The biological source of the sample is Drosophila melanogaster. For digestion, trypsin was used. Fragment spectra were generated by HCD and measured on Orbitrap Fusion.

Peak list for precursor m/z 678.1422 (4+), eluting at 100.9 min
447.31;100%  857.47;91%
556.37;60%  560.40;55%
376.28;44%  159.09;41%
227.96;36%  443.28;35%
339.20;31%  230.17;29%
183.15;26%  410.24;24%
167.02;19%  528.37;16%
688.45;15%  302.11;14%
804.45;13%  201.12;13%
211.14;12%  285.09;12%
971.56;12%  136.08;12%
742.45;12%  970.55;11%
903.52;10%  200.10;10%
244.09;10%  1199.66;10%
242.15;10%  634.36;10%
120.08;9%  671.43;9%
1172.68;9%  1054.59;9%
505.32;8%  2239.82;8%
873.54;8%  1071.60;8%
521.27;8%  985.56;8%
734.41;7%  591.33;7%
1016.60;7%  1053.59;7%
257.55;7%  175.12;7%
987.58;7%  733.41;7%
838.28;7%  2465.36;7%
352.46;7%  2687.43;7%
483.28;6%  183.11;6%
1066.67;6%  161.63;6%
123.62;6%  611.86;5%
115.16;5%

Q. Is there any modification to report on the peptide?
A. Yes. What should be reported: a TMT 6/10/11-plex tag on the N-terminus and a TMT 6/10/11-plex tag on K20.

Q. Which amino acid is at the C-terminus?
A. K (lysine).

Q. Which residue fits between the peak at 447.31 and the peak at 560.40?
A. Measured gap 113.09 versus residue mass 113.08: a match to leucine or isoleucine (L/I).

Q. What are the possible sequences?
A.
1. [TMT6plex]-VNIWDLTQPLQAVENAQLAK[TMT6plex] (0.99)

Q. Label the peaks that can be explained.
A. immonium W 159.09, internal-PL-28 183.15, internal-QA 200.10, internal-PL 211.14, intact tag 230.17, internal-LQ 242.15, internal-EN 244.09, internal-WD 302.11, internal-QPL 339.20, y1 376.28, internal-PLQA 410.24, b2 443.28, y2 447.31, a3 528.37, b3 556.37, y3 560.40, y4-17 671.43, y4 688.45, b4 742.45, b5 857.47, y6 873.54, b6 970.55, b6 M+1 971.56, b7-18 1053.59, b7-18 M+1 1054.59, b7 1071.60, y9 1172.68, b8 1199.66

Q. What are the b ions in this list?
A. b2, b3, b4, b5, b6, b7 and b8.

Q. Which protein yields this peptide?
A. Glutamate-rich WD repeat-containing protein 1 (l(2)09851, Q8SYL1), residues 186 to 205.

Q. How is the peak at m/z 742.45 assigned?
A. It is b4 at m/z 742.45: the first 4 residues (VNIW), charge 1+.